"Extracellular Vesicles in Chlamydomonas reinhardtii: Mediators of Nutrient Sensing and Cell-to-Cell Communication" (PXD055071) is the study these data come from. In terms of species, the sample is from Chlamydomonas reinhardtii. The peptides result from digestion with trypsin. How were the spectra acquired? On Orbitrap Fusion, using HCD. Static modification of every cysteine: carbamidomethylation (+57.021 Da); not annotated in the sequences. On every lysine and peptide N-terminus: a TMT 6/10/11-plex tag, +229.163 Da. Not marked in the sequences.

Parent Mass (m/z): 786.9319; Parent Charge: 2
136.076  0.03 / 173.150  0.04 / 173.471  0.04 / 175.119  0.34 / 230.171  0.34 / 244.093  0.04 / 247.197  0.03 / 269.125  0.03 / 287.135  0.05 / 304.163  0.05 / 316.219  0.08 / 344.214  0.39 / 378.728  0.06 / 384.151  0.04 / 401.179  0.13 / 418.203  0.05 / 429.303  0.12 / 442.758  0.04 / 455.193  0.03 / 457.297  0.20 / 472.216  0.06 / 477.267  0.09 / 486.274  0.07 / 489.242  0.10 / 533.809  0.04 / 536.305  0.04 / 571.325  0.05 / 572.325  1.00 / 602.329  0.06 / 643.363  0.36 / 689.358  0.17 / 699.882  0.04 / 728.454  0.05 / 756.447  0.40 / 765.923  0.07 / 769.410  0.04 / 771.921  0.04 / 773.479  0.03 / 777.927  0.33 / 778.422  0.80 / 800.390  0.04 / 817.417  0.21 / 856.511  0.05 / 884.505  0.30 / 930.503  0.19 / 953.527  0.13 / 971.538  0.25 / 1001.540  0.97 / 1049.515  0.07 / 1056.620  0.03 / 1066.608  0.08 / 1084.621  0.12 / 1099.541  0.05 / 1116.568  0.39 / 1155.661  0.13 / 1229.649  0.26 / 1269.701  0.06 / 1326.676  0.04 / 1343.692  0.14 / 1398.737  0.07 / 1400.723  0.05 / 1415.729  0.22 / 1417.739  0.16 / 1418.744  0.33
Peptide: NLDALQSLANER
Confidence: 99%
Explained intensity: 82%
Cleavages seen: 11 of 11
Protein: BRO1 domain-containing protein (CHLRE_01g004350v5, A0A2K3E4X9)
Residues: 565-576
Assigned peaks: y1 175.119, whole tag 230.171, int. NE 244.093, y2-NH3 287.135, y2 304.163, a1 316.219, b1 344.214, y3-NH3 401.179, y3 418.203, a2 429.303, b2 457.297, y4-NH3 472.216, y4 489.242, b3 572.325, y5 602.329, b4 643.363, y6 689.358, a5 728.454, b5 756.447, prec-H2O(2+) 777.927, prec-NH3(2+) 778.422, y7-NH3 800.390, y7 817.417, a6 856.511, b6 884.505, y8 930.503, b7-H2O 953.527, b7 971.538, y9 1001.540, a8 1056.620, b8-H2O 1066.608, b8 1084.621, y10-NH3 1099.541, y10 1116.568, b9 1155.661, y11 1229.649, b10 1269.701, b11 1398.737